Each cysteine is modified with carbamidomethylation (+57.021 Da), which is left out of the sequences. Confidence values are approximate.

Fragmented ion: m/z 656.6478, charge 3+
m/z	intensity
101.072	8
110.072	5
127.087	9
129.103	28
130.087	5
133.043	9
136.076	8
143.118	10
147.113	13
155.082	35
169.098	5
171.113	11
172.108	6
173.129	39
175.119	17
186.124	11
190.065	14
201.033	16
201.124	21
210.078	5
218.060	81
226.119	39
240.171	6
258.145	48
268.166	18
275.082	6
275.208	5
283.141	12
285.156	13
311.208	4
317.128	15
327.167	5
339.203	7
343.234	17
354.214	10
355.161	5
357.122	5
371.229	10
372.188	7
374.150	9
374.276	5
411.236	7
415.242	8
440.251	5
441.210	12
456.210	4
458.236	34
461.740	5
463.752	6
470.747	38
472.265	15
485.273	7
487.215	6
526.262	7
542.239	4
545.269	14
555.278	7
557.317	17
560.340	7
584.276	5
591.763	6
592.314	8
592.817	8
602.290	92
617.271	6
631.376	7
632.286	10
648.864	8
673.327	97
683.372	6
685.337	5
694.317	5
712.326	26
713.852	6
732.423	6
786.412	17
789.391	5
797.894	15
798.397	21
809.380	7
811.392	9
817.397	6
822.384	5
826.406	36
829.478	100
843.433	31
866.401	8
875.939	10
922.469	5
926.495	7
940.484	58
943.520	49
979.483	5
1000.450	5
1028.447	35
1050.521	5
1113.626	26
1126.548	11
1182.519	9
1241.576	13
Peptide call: GCVGPAGKDGEPGLAGSPGER - 99%
Chemical formula: C80H130N26O30S | Monoisotopic mass: 1966.9167 Da | Share of listed intensity explained: 57% | Bonds covered: 15 of 20 | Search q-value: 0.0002 | Protein: Collagen alpha-1(II) chain-like isoform X1 (LOC116304474, A0A6P8IT22) | Position in protein: 47-67 | Order not shown by the fragments: G1-C2, P5-A6, G10-E11, P18-E20
Fragment matches: {"175.119": "y1", "458.236": "y4", "545.269": "y5", "602.290": "y6", "673.327": "y7", "786.412": "y8", "843.433": "y9", "940.484": "y10", "470.747": "y10(2+)", "1126.548": "y12", "1241.576": "y13", "685.337": "y14(2+)", "713.852": "y15(2+)", "797.894": "y17(2+)", "826.406": "y18(2+)", "875.939": "y19(2+)", "218.060": "b2", "317.128": "b3", "374.150": "b4", "542.239": "b6", "1028.447": "b11", "1182.519": "b13", "591.763": "b13(2+)", "441.210": "y4-NH3", "584.276": "y6-H2O", "922.469": "y10-H2O", "461.740": "y10-H2O(2+)", "526.262": "y11-H2O(2+)", "817.397": "y18-H2O(2+)", "190.065": "a2", "1000.450": "a11", "127.087": "int(GP-CO)", "143.118": "int(GL-CO)", "155.082": "int(GP)", "169.098": "int(PA)", "171.113": "int(GL)", "186.124": "int(GK)", "226.119": "int(GPA)", "268.166": "int(PGL)", "283.141": "int(GPAG)", "339.203": "int(PGLA)", "354.214": "int(PAGK)", "372.188": "int(AGKD)", "133.043": "imm. C(cam)", "798.397": "y17(2+) iso1"}
Probable second peptide in the scan: SLGLNPTAGEVKK/2 at m/z 657.38, with y1 147.113, b2 201.124, b3 258.145, y2 275.208, b4 371.229, y3 374.276, b5 485.273, y5 560.340, y6 631.376, b7 683.372, y7 732.423, y8 829.478, y9 943.520, y11 1113.626

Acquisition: Sample origin: Actinia fragacea. SDT lysis with sonication (tissues homogenised), FASP with trypsin digestion, C18 desalting; nano-LC-MS/MS on PepMap C18 column, Q Exactive HF, positive mode, data-dependent top-15 acquisition. Experimental condition: extract: SDT buffer protein extract, trypsin digest. Protein digestion was performed with trypsin. Instrument: Q Exactive HF, HCD.